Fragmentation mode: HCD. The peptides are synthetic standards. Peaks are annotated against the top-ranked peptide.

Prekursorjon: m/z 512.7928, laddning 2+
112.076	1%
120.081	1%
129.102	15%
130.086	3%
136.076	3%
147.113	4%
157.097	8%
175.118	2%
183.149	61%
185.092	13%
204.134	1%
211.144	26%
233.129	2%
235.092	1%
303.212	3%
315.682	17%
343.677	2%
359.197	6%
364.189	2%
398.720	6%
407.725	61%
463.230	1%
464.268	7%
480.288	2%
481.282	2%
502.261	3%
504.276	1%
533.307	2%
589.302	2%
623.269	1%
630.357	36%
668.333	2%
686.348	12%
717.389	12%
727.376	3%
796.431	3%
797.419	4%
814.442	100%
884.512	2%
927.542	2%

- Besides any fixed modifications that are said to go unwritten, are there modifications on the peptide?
  None to report.

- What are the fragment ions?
  147.113	y1+ +K
303.212	y2+ +R
533.307	y4+ +TE
630.357	y5+ +P
315.682	y5++
717.389	y6+ +S
359.197	y6++
814.442	y7+ +P
407.725	y7++
464.268	y8++ +L
211.144	b2+ +PL
129.102	y1-H2O+
130.086	y1-NH3+
796.431	y7-H2O+
797.419	y7-NH3+
398.720	y7-H2O++
183.149	a2+
504.276	prec-NH3++
157.097	internal PS-CO
185.092	internal PS
668.333	internal PSPTER

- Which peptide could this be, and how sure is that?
  PLPSPTERK (99%)